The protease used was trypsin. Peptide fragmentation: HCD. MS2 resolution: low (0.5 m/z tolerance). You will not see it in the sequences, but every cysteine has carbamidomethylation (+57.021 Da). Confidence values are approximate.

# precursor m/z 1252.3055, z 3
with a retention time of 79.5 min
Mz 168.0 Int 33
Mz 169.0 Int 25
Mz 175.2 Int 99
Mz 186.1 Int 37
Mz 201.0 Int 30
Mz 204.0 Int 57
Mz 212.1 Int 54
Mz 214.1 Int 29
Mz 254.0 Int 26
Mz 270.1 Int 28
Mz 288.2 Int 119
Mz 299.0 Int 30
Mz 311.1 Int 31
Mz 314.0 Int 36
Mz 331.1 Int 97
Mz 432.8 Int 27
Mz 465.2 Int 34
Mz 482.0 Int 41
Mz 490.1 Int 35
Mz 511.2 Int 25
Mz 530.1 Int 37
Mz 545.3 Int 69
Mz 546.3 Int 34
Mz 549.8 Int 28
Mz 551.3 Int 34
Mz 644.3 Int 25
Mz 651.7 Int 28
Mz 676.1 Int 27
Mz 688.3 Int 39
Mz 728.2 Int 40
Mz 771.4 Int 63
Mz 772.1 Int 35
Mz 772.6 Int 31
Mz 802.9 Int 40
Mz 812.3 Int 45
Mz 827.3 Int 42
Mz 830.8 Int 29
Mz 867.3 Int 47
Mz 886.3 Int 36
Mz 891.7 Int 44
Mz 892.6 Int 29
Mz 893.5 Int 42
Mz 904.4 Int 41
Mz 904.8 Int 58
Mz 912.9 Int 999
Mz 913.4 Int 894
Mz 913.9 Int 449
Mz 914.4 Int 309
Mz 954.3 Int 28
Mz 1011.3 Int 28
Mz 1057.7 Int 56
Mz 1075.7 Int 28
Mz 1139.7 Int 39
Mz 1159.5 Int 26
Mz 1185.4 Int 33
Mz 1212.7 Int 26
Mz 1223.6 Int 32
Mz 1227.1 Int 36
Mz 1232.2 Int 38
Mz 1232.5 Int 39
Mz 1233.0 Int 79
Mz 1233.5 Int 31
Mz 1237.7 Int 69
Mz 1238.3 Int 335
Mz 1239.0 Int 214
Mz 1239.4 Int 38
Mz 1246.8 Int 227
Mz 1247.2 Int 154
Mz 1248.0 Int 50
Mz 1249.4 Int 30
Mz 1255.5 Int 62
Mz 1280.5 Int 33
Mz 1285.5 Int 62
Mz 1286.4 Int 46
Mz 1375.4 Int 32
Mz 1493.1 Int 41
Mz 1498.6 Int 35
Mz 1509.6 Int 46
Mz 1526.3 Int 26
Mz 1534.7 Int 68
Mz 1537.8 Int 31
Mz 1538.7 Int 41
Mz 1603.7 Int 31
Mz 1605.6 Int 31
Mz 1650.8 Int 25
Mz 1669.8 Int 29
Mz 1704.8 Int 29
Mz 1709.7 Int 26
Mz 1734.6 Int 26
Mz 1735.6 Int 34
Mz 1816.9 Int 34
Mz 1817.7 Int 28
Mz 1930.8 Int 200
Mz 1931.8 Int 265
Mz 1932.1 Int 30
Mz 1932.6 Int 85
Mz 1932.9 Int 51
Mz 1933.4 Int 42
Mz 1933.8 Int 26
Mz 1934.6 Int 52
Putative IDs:
  (carb)-LYLVRPEQAAACSTVLDPNVLVTCNRPEQEIR | 25%
  other | 75%
Annotated peaks: 175.2 -> y1 | 288.2 -> y2 | 545.3 -> y4 | 771.4 -> y6 | 912.9 -> y15++ | 688.3 -> b5 | 1603.7 -> b14 | 1930.8 -> b17 | 1227.1 -> b22++ | 1669.8 -> b29++ | 1734.6 -> b30++ | 1237.7 -> b11-H2O | 1931.8 -> b17 isotope